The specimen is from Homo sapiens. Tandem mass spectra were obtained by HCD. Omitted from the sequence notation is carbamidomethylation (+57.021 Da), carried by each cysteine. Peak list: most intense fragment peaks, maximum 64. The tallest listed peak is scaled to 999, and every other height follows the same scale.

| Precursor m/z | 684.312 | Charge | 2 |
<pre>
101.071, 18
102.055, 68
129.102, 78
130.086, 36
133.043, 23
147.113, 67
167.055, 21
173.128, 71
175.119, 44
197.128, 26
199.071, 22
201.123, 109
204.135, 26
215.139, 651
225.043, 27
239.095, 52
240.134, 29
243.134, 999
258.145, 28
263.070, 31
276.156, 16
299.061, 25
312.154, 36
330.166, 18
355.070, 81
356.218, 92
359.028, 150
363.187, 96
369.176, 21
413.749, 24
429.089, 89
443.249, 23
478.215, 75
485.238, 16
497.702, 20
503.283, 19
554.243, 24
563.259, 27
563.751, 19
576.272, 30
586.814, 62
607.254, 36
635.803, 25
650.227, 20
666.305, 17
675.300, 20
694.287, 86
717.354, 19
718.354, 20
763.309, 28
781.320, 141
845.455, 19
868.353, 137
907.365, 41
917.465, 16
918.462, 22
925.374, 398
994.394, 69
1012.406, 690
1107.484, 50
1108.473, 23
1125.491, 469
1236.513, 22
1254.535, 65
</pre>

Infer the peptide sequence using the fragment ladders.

The 2+ precursor at m/z 684.312 corresponds to a neutral mass of 1366.609 Da.

y fragments, read from the C-terminus, starting with one water and one proton (19.018):
y1 147.113: +128.095 = K
y2 276.156: +129.043 = E
y3 363.187: +87.031 = S
y4 478.215: +115.028 = D
y5 607.254: +129.039 = E
y6 694.287: +87.033 = S
y7 781.320: +87.033 = S
y8 868.353: +87.033 = S
y9 925.374: +57.021 = G
y10 1012.406: +87.032 = S
y11 1125.491: +113.085 = L/I
y12 1254.535: +129.044 = E
Gap between the last y ion and the whole peptide (MH+): 113.08 = L/I

b fragments, read from the N-terminus, starting with one proton (1.007):
b2 243.134: +242.127 = maybe E + L/I, or K + N; order not shown
b3 356.218: +113.084 = L/I
b4 443.249: +87.031 = S

Record: peptide LELSGSSSEDSEK, matched; mass 1366.610 Da, calculated. Note that the steps do not separate L from I.

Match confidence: 99%
Fragment annotation:
243.134 → b2
1012.406 → y10
215.139 → a2
1125.491 → y11
925.374 → y9
781.320 → y7
868.353 → y8
201.123 → LS internal
363.187 → y3
356.218 → b3
694.287 → y6
129.102 → y1-H2O
478.215 → y4
173.128 → LS-CO internal
994.394 → y10-H2O
102.055 → immonium E
147.113 → y1
1254.535 → y12
1107.484 → y11-H2O
907.365 → y9-H2O
312.154 → ELS-H2O internal
130.086 → y1-NH3
607.254 → y5
763.309 → y7-H2O
258.145 → y2-H2O
554.243 → y11-H2O²⁺
1108.473 → y11-NH3
443.249 → b4
1236.513 → y12-H2O
675.300 → parent-H2O²⁺
497.702 → y10-H2O²⁺
330.166 → ELS internal
276.156 → y2